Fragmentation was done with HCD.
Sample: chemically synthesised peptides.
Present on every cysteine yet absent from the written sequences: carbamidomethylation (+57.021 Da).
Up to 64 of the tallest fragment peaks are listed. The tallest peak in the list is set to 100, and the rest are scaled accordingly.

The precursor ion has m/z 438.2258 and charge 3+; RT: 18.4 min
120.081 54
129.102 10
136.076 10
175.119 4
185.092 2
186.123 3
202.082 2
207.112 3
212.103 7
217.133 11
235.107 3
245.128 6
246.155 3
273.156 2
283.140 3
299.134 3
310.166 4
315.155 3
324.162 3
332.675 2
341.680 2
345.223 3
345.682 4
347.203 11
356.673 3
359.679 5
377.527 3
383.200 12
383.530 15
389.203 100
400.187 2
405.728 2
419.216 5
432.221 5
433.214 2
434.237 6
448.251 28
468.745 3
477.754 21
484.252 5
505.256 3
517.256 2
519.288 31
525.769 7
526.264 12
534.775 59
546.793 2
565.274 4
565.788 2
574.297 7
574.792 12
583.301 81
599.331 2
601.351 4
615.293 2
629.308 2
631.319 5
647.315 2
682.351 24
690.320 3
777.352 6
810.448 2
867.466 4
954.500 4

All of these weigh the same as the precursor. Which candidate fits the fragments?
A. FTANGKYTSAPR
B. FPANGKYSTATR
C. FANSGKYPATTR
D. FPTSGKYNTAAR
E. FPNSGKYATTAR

Chosen: E (FPNSGKYATTAR).

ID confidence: 99%
Assignments:
389.203  y11+++
583.301  y11++
534.775  y10++
120.081  Imm-F
519.288  y5+
448.251  y4+
682.351  y6+
477.754  y9++
574.792  y11-NH3++
526.264  y10-NH3++
347.203  y3+
217.133  a2+
136.076  Imm-Y
212.103  PN internal
574.297  y11-H2O++
525.769  y10-H2O++
434.237  y8++
777.352  b7-NH3+
245.128  b2+
631.319  b6+
484.252  PNSGK internal
432.221  p-H2O+++
954.500  y9+
175.119  y1+
867.466  y8+
299.134  PNS internal
186.123  GK internal
235.107  YA internal
468.745  y9-H2O++
207.112  YA-CO internal
246.155  y2+
433.214  b8++
202.082  NS internal
405.728  y7++
332.675  y6-H2O++
341.680  y6++
810.448  y7+
273.156  SGK internal
647.315  PNSGKY internal